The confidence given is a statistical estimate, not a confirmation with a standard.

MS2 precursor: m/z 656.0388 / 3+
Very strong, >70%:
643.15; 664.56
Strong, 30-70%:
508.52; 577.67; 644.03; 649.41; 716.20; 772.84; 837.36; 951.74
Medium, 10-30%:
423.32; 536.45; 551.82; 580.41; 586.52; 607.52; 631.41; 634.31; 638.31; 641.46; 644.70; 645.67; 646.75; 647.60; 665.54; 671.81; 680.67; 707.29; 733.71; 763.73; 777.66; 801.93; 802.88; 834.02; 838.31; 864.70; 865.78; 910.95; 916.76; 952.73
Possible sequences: {"HPALLLVDGVSSIGAIEFK": "confident"}
Mods: none
Molecular formula: C91H148N22O26
Calculated monoisotopic mass: 1965.0935 Da
Explained intensity: 62%
Bond coverage: 10 of 18
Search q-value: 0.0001
Observed mass: 1965.095 Da
Order taken from the database: H1-G9
Marked peaks:
y3	423.32
b10 2+	508.52
y4	536.45
b12-H2O 2+	586.52
y5	607.52
b13-H2O 2+	643.15
y6	664.56
y6 iso1	665.54
b14 2+	680.67
b15-H2O 2+	707.29
b15 2+	716.20
b16-H2O 2+	763.73
b16 2+	772.84
y7	777.66
b17 2+	837.36
y8	864.70
y8 iso1	865.78
b18 2+	910.95
b9	916.76
y9	951.74
y9 iso1	952.73

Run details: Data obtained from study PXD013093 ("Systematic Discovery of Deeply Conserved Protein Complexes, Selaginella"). The origin of the sample is Selaginella moellendorffii. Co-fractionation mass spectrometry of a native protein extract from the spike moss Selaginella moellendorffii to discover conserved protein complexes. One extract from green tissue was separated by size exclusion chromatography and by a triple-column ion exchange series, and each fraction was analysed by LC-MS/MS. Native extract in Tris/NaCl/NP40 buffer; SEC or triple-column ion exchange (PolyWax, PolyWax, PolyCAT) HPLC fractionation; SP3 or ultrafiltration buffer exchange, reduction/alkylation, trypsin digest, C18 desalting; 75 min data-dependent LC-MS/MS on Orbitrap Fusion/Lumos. Sample details: run type: fraction series; material: green tissue; extract: native protein extract, size exclusion chromatography; fraction: SEC fraction 26. Enzymatic digestion was performed using trypsin. The instrument used was Orbitrap Fusion Lumos. MS2 resolution: low (0.5 m/z tolerance).